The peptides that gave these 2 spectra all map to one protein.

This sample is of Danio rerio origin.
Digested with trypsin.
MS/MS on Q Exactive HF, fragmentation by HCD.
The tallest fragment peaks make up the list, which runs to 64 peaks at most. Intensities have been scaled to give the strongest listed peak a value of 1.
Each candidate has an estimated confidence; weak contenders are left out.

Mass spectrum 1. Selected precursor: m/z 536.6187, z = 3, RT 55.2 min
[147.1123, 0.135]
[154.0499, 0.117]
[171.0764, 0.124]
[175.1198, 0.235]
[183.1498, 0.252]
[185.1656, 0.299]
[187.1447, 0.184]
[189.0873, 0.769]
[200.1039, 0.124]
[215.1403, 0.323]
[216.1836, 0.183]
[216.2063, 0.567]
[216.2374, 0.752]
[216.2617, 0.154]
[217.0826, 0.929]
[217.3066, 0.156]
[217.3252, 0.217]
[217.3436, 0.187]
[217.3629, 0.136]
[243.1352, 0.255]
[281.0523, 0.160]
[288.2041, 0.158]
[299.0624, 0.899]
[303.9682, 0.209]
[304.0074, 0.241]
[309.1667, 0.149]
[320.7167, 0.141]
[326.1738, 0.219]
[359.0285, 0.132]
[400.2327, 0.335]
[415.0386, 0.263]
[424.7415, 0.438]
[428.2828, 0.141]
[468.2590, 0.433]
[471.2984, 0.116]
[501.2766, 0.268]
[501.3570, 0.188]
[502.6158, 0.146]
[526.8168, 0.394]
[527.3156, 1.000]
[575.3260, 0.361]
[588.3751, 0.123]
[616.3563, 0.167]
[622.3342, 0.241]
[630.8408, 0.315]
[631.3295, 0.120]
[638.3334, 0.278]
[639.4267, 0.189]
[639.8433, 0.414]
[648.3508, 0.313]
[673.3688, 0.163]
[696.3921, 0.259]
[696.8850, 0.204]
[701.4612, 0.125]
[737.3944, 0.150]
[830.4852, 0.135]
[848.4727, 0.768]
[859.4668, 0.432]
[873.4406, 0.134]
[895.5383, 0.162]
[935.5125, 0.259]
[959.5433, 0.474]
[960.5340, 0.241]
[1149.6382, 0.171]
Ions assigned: y1 +R at 175.1198, y3 +PQ at 400.2327, y4 +T at 501.2766, y5 +H at 638.3334, y7 +PI at 848.4727, y7++ at 424.7415, y8 +S at 935.5125, y8++ at 468.2590, y10 +TL at 1149.6382, y10++ at 575.3260, y11++ +E at 639.8433, y12++ +L at 696.3921, b2 +SE at 217.0826, y11-H2O++ at 630.8408, y11-NH3++ at 631.3295, a2 at 189.0873
Candidate peptides:
  SELETLSPIHTPQR	99%

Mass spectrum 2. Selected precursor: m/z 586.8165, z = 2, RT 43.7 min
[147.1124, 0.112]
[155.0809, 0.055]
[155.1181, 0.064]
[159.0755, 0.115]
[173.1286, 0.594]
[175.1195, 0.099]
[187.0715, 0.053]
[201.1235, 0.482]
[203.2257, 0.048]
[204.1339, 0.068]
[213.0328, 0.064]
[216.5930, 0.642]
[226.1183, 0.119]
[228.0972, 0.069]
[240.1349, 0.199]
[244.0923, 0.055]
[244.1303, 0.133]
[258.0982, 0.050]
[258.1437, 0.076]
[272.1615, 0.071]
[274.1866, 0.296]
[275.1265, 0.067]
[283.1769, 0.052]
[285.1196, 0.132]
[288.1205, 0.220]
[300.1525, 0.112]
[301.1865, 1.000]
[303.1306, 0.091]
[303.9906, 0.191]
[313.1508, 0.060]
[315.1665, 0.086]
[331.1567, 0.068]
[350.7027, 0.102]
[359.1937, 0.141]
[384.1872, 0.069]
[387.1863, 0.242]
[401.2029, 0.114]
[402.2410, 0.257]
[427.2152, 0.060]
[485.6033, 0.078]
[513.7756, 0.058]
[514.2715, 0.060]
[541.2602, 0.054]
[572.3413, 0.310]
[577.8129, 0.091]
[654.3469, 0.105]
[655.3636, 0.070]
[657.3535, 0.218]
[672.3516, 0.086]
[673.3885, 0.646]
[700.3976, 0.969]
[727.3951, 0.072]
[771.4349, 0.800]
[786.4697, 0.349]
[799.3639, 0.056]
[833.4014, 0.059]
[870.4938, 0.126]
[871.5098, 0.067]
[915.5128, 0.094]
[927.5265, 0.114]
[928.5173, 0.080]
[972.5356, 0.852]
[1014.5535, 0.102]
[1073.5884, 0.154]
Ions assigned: y1 +R at 175.1195, y2 +V at 274.1866, y6 at 700.3976, y6++ at 350.7027, y7 +A at 771.4349, y8 +V at 870.4938, y9 +G at 927.5265, y10 +S at 1014.5535, b2 +AS at 159.0755, b4 +SG at 303.1306, b3-H2O at 228.0972, b4-H2O at 285.1196, b5-H2O at 384.1872, precursor-H2O++ at 577.8129, internal SGV-H2O at 226.1183, internal SGV at 244.1303, internal SGVA at 315.1665, internal PTLD at 427.2152
Candidate peptides:
  ASSGVAPTLDVR	99%
Probably co-isolated: VTGEITGLTPGK (2+, m/z 586.83): y1 at 147.1124, b2 at 201.1235, y2 at 204.1339, b3 at 258.1437, y3 at 301.1865, b4 at 387.1863, y6 at 572.3413, y7 at 673.3885, y8 at 786.4697, y9 at 915.5128, y10 at 972.5356, y11 at 1073.5884

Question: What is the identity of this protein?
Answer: TOM1-like protein 2 (tom1l2b, R4GEE3).

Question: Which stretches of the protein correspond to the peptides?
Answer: SELETLSPIHTPQR (154-167), ASSGVAPTLDVR (425-436).

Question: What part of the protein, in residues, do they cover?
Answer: Coverage: 26 of 524 residues, 5%.